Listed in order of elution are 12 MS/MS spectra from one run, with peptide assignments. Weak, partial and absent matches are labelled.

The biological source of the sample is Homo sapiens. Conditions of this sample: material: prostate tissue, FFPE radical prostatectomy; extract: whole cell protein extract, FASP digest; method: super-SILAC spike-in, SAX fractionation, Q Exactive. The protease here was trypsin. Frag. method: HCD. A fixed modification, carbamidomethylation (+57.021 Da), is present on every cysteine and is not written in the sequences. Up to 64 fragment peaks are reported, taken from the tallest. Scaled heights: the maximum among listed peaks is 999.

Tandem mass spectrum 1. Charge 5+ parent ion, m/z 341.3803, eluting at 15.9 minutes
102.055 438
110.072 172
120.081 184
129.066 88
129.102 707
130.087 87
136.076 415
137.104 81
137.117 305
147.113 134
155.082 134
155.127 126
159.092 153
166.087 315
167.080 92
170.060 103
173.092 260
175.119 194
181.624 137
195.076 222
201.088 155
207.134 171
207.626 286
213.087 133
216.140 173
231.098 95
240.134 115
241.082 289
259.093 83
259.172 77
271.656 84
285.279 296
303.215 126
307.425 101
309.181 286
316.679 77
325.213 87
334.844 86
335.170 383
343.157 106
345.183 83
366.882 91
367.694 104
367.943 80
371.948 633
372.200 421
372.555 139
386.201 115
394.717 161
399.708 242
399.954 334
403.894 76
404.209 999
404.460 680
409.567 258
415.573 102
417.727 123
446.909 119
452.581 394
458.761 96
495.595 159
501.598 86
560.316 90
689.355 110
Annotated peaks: 175.119 y1 +R | 303.215 y2 +K | 216.140 y3^2+ +Q | 560.316 y4 +E | 689.355 y5 +E | 345.183 y5^2+ | 394.717 y6^2+ +V | 458.761 y7^2+ +K | 372.555 y9^3+ +KA | 415.573 y10^3+ +E | 501.598 y12^3+ +EE | 201.088 b2 +AE | 207.626 y3-NH3^2+ | 271.656 y4-H2O^2+ | 386.201 y6-NH3^2+ | 173.092 a2 | 102.055 imm E
Top hit: AEEEEKAKVEEQKR, very high
Modified residues: none | Mass error: +6.9 ppm | Explained intensity: 20% | Protein match: Caldesmon (CALD1, Q05682)

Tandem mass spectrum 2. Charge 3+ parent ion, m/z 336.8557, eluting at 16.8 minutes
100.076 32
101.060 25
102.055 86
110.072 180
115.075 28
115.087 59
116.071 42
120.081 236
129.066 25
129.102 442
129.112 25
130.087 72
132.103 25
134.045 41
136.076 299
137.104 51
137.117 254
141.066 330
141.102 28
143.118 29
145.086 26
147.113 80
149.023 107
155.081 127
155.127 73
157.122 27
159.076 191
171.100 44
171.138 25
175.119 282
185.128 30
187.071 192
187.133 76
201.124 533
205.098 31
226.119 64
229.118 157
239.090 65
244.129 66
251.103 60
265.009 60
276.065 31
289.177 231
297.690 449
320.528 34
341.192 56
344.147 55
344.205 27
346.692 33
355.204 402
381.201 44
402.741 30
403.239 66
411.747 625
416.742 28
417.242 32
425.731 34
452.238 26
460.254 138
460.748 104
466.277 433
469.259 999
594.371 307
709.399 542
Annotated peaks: 175.119 y1 +R | 466.277 y3 +KY | 594.371 y4 +K | 297.690 y4^2+ | 709.399 y5 +D | 355.204 y5^2+ | 411.747 y6^2+ +I | 469.259 y7^2+ +D | 187.071 b2 +AD | 289.177 y4-NH3^2+ | 346.692 y5-NH3^2+ | 402.741 y6-H2O^2+ | 460.254 y7-H2O^2+ | 460.748 y7-NH3^2+ | 159.076 a2 | 201.124 DI-CO internal | 229.118 DI internal | 244.129 DK internal | 344.147 DID internal | 136.076 imm Y
Top hit: ADIDKKYR, very high
Modified residues: none | Mass error: +5.2 ppm | Explained intensity: 65% | Protein match: Lysosome-associated membrane glycoprotein 1 (LAMP1, P11279)

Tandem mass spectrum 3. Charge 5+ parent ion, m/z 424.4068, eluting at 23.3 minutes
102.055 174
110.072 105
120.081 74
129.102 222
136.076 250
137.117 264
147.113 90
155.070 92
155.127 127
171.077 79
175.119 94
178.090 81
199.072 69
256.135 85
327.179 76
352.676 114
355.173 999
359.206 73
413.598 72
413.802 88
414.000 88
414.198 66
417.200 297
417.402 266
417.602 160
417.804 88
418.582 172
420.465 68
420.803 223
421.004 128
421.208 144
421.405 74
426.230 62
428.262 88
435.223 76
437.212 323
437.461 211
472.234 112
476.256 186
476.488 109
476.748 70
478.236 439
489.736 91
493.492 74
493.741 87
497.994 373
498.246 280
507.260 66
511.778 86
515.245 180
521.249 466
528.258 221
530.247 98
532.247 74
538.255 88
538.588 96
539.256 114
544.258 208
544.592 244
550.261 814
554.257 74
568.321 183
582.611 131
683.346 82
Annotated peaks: 175.119 y1 +R | 359.206 y5^2+ | 435.223 y9^3+ | 478.236 y10^3+ +E | 521.249 y11^3+ +E | 550.261 y12^3+ +S | 582.611 y13^3+ +P | 199.072 b2-H2O | 355.173 b3-H2O | 178.090 b3-H2O^2+ | 539.256 b5-H2O | 102.055 a1 | 420.803 parent-H2O^5+ | 421.004 parent-NH3^5+ | 472.234 REW internal | 421.208 parent-NH3^5+ 13C | 421.405 parent-NH3^5+ 13C2
Top hit: ESRPSEEREWDREKER, high
Modified residues: none | Mass error: +4.2 ppm | Explained intensity: 39% | Protein match: Eukaryotic translation initiation factor 3 subunit A (EIF3A, Q14152)

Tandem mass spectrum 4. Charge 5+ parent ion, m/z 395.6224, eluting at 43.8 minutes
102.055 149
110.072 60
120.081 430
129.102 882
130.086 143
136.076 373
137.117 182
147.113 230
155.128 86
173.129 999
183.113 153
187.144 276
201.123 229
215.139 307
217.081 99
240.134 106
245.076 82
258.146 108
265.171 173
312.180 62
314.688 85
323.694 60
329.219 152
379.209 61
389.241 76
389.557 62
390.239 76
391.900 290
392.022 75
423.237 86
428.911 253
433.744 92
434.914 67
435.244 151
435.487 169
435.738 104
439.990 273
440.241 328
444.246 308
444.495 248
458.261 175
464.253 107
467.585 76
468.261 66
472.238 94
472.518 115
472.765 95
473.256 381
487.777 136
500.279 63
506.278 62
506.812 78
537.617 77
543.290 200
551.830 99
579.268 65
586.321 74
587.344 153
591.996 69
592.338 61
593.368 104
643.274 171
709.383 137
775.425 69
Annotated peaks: 147.113 y1 +K | 389.241 y3 +LE | 323.694 y5^2+ +EK | 775.425 y6 +E | 487.777 y8^2+ +AK | 551.830 y9^2+ +K | 587.344 y10^2+ +A | 391.900 y10^3+ | 434.914 y11^3+ +E | 709.383 y12^2+ +D | 473.256 y12^3+ | 506.278 y13^3+ +V | 591.996 y15^3+ +KE | 201.123 b2 +SI | 329.219 b3 +K | 458.261 b4 +E | 129.102 y1-H2O | 130.086 y1-NH3 | 258.146 y2-H2O | 314.688 y5-H2O^2+ | 379.209 y6-H2O^2+ | 183.113 b2-H2O | 173.129 a2 | 392.022 parent-H2O^5+ | 472.238 KEVD internal | 102.055 imm E
Top hit: SIKEVDEAKAKEEKLEK, very high
Modified residues: none | Mass error: +3.8 ppm | Explained intensity: 47% | Protein match: Calpastatin (CAST, P20810)

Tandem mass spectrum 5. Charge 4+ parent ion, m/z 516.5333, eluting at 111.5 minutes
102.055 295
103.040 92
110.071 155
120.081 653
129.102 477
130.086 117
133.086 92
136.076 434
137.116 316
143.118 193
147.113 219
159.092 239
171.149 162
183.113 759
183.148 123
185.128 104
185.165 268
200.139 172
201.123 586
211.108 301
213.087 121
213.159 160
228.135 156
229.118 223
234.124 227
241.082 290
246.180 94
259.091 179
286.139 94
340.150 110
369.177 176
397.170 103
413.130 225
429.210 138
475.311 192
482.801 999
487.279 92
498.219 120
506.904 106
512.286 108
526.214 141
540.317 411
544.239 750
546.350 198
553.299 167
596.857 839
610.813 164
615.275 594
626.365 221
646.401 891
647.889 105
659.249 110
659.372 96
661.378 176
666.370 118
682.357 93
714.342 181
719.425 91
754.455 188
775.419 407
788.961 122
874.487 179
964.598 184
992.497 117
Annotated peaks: 147.113 y1 +K | 246.180 y2 +V | 626.365 y6 | 754.455 y7 +K | 964.598 y9 +PL | 482.801 y9^2+ | 540.317 y10^2+ +D | 596.857 y11^2+ +L | 646.401 y12^2+ +V | 788.961 y15^2+ +N(deam)GI | 229.118 b2 +EV | 659.249 b6 | 129.102 y1-H2O | 130.086 y1-NH3 | 211.108 b2-H2O | 340.150 b3-H2O | 102.055 a1 | 201.123 a2 | 286.139 N(deam)GI internal | 110.071 imm H
Top hit: EVEEN(deam)GIVLDPLKATHAVK, very high
Modified residues: deamidation on N5 | Mass error: +4.6 ppm | Explained intensity: 41% | Protein match: Ceramide transfer protein (CERT1, Q9Y5P4)

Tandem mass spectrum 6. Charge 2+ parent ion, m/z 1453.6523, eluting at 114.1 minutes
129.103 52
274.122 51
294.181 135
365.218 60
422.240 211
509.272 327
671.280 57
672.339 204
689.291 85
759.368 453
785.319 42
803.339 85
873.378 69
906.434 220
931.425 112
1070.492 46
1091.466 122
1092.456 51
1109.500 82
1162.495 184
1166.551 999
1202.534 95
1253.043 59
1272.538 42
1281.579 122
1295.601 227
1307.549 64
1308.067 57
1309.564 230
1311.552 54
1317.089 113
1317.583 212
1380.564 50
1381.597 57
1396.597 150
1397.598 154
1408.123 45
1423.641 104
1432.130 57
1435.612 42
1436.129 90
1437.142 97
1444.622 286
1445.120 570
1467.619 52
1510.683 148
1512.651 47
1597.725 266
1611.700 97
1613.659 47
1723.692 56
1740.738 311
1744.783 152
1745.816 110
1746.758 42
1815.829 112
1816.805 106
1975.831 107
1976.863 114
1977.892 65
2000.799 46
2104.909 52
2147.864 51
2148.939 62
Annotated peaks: 294.181 y2 +FK | 365.218 y3 +A | 422.240 y4 +G | 509.272 y5 +S | 672.339 y6 +Y | 759.368 y7 +S | 906.434 y8 +F | 1166.551 y10 +PY | 1295.601 y11 +E | 1423.641 y12 +Q | 1510.683 y13 +S | 1597.725 y14 +S | 1744.783 y15 +F | 1815.829 y16 +A | 1975.831 y17 +C | 1109.500 y19^2+ +NK | 1202.534 y21^2+ +GE | 1253.043 y22^2+ +T | 1281.579 y23^2+ +G | 1317.089 y24^2+ +A | 274.122 b2 +LC | 689.291 b7 | 803.339 b8 +N | 931.425 b9 +K | 1091.466 b10 +C | 1162.495 b11 +A | 1309.564 b12 +F | 1396.597 b13 +S | 1611.700 b15 +SQ | 1740.738 b16 +E | 1380.564 b25^2+ | 129.103 y1-H2O | 1272.538 y23-H2O^2+ | 1308.067 y24-H2O^2+ | 671.280 b7-H2O | 785.319 b8-H2O | 1723.692 b16-NH3 | 1444.622 parent-H2O^2+ | 1445.120 parent-NH3^2+ | 1317.583 y24^2+ 13C | 1397.598 b13 13C
Top hit: LCAGTGENKCAFSSQEPYFSYSGAFK, very high
Modified residues: only the fixed ones | Mass error: +7.3 ppm | Explained intensity: 83% | Protein match: Lactotransferrin (LTF, P02788)

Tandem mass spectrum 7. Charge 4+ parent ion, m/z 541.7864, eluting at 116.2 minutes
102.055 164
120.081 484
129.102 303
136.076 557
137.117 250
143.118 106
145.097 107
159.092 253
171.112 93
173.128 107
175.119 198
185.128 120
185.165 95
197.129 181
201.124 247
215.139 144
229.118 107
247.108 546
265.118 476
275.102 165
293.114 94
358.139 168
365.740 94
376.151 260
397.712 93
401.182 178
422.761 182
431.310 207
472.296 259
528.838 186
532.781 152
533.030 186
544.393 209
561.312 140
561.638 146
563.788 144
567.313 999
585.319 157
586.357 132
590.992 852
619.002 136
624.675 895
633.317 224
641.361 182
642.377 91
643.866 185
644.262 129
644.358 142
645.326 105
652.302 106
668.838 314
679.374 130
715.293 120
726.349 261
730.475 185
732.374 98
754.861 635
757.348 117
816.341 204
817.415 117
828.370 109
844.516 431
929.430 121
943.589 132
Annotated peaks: 175.119 y1 +R | 431.310 y3 +KK | 544.393 y4 +L | 730.475 y5 +W | 365.740 y5^2+ | 844.516 y6 +N | 422.761 y6^2+ | 943.589 y7 +V | 472.296 y7^2+ | 528.838 y8^2+ +I | 586.357 y9^2+ +D | 643.866 y10^2+ +D | 567.313 y14^3+ | 590.992 y15^3+ +A | 624.675 y16^3+ +T | 293.114 b2 +EY | 275.102 b2-H2O | 376.151 b3-H2O | 102.055 a1 | 265.118 a2 | 201.124 DI-CO internal | 229.118 DI internal | 136.076 imm Y | 159.092 imm W
Top hit: EYTAGREADDIVNWLKKR, very high
Modified residues: none | Mass error: +4.3 ppm | Explained intensity: 51% | Protein match: Protein disulfide-isomerase (P4HB, P07237)

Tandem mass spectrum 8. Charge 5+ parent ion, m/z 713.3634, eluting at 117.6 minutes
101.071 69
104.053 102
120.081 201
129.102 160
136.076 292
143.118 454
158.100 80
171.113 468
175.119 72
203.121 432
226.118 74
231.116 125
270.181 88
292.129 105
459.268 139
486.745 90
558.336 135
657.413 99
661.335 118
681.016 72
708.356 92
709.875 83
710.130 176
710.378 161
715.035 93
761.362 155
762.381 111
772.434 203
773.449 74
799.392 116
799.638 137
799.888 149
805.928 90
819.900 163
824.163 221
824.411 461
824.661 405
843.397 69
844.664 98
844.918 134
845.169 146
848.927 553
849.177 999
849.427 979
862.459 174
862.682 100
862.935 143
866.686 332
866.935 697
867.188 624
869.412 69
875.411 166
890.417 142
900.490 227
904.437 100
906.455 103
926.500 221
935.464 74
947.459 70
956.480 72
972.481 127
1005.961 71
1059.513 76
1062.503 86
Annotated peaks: 175.119 y1 +R | 459.268 y4 +NAV | 558.336 y5 +V | 772.434 y7 +DV | 900.490 y8 +Q | 762.381 y13^2+ | 819.900 y14^2+ +N(deam) | 171.113 b2 +VA | 270.181 b3 +V | 906.455 b15^2+ | 143.118 a2 | 101.071 imm Q | 104.053 imm M | 120.081 imm F | 136.076 imm Y
Top hit: VAVVQYSDRTRPEFYLN(deam)SYMNKQDVVNAVR, moderate; VAVVQYSDRTRPEFYLNSYMN(deam)KQDVVNAVR, very low
Positional isomers that this scan does not fully resolve.
Protein match: Collagen alpha-3(VI) chain (COL6A3, P12111)

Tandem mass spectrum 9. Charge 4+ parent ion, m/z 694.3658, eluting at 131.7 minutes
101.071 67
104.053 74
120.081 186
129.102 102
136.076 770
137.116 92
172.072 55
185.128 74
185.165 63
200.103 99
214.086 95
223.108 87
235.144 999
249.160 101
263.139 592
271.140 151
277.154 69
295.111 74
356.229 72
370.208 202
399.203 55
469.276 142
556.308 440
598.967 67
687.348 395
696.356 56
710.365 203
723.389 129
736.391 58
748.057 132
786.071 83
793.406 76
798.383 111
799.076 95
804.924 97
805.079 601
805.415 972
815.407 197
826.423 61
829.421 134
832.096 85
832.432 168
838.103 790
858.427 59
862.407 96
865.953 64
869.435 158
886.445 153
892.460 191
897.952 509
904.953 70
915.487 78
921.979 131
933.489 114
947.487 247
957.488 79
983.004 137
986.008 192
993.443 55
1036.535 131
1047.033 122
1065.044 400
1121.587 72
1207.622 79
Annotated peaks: 736.391 y12^2+ | 829.421 y14^2+ +GE | 921.979 y16^2+ +GK | 957.488 y17^2+ +A | 986.008 y18^2+ +G | 1036.535 y19^2+ +T | 1065.044 y20^2+ +G | 710.365 y20^3+ | 1121.587 y21^2+ +L | 748.057 y21^3+ | 786.071 y22^3+ +N | 805.079 y23^3+ +G | 838.103 y24^3+ +V | 892.460 y25^3+ +Y | 263.139 b2 +VY | 235.144 a2 | 172.072 GN internal | 271.140 VGN internal | 120.081 imm F | 136.076 imm Y | 805.415 y23^3+ 13C
Top hit: VYVGNLGTGAGKGELERAFSYYGPLR, high
Modified residues: none | Mass error: +5.5 ppm | Explained intensity: 56% | Protein match: Serine/arginine-rich splicing factor 7 (SRSF7, Q16629)

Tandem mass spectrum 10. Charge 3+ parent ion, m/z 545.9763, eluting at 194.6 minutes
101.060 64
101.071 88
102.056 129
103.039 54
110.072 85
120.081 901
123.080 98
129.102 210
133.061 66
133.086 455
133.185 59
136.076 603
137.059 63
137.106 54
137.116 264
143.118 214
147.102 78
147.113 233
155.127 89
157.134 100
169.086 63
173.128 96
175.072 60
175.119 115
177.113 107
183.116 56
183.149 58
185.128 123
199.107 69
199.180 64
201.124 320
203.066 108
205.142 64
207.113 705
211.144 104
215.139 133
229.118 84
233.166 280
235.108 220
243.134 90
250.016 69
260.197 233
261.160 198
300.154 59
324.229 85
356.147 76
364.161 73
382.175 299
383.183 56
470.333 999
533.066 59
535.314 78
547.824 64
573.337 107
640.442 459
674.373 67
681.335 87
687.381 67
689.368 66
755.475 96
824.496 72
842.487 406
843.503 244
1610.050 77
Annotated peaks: 147.113 y1 +K | 260.197 y2 +L | 470.333 y4 +PL | 640.442 y6 +GI | 755.475 y7 +D | 842.487 y8 +S | 235.108 b2 +SF | 382.175 b3 +F | 681.335 b6 +IEG | 129.102 y1-H2O | 824.496 y8-H2O | 364.161 b3-H2O | 207.113 a2 | 173.128 IS-CO internal | 175.072 SD-CO internal | 183.149 IP-CO internal | 201.124 IS internal | 203.066 SD internal | 211.144 IP internal | 215.139 IE-CO internal | 233.166 FI-CO internal | 243.134 IE internal | 261.160 FI internal | 300.154 IEG internal | 324.229 IPL internal | 102.056 imm E | 120.081 imm F
Top hit: SFFIEGISDGIPLLK, very high
Modified residues: none | Mass error: +9.2 ppm | Explained intensity: 61% | Protein match: Neurobeachin-like protein 1 (NBEAL1, Q6ZS30)

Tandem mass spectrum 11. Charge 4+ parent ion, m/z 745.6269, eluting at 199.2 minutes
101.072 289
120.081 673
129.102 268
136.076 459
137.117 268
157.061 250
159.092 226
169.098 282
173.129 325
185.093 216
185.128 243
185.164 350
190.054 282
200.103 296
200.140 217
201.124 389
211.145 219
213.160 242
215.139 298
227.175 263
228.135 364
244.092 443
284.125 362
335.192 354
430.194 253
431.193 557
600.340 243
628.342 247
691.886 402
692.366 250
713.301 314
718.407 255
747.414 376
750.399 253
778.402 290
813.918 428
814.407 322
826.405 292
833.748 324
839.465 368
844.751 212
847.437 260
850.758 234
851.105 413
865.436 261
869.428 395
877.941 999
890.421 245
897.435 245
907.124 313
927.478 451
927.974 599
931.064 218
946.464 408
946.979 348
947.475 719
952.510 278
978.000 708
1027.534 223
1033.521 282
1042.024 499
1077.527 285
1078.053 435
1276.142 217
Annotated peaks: 335.192 y3 +TSK | 778.402 y7 | 865.436 y8 +S | 691.886 y12^2+ | 813.918 y14^2+ +ED | 877.941 y15^2+ +Q | 927.478 y16^2+ +V | 978.000 y17^2+ +T | 1042.024 y18^2+ +Q | 1077.527 y19^2+ +A | 850.758 y23^3+ | 430.194 b5 | 713.301 b8 +PAD | 826.405 b9 +I | 897.435 b10 +A | 129.102 y1-H2O | 159.092 y3-H2O^2+ | 847.437 y8-H2O | 869.428 y15-NH3^2+ | 1033.521 y18-NH3^2+ | 157.061 b2-H2O | 244.092 b3-H2O | 284.125 PAD internal | 101.072 imm Q | 120.081 imm F | 927.974 y16^2+ 13C
Top hit: SSSPAPADIAQTVQEDLRTFSWASVTSK, high
Modified residues: none | Mass error: +5.5 ppm | Explained intensity: 46% | Protein match: Ras GTPase-activating protein-binding protein 1 (G3BP1, Q13283)

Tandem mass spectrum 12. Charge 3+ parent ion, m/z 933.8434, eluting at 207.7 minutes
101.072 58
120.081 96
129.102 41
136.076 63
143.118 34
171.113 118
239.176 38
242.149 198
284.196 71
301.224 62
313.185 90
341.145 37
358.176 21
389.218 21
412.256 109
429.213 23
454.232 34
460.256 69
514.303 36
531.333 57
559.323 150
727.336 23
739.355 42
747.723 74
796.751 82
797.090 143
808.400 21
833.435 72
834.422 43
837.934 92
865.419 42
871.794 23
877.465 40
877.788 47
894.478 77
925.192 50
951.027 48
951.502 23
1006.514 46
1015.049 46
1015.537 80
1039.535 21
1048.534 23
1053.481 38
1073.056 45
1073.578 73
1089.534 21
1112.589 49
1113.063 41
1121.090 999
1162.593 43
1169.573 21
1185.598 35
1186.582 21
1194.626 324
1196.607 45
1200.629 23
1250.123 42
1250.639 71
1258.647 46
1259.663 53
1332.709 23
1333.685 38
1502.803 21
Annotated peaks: 1162.593 y11 | 1332.709 y13 +AV | 1502.803 y15 +AV | 837.934 y17^2+ +GD | 894.478 y18^2+ +L | 951.027 y19^2+ +L | 1015.049 y20^2+ +Q | 1121.090 y22^2+ +PD | 1194.626 y23^2+ +F | 1258.647 y24^2+ +Q | 171.113 b2 +VA | 284.196 b3 +L | 412.256 b4 +Q | 559.323 b5 +F | 129.102 y1-H2O | 1112.589 y22-NH3^2+ | 143.118 a2 | 242.149 LQ internal | 313.185 ALQ internal | 341.145 PDQ internal | 389.218 LQF internal | 454.232 PDQL internal | 460.256 ALQF internal | 101.072 imm Q | 120.081 imm F
Top hit: VALQFPDQLLGDAVAVAARLEETTGSK, high
Modified residues: none | Mass error: +9.6 ppm | Explained intensity: 62% | Protein match: 2-(3-amino-3-carboxypropyl)histidine synthase subunit 2 (DPH2, Q9BQC3)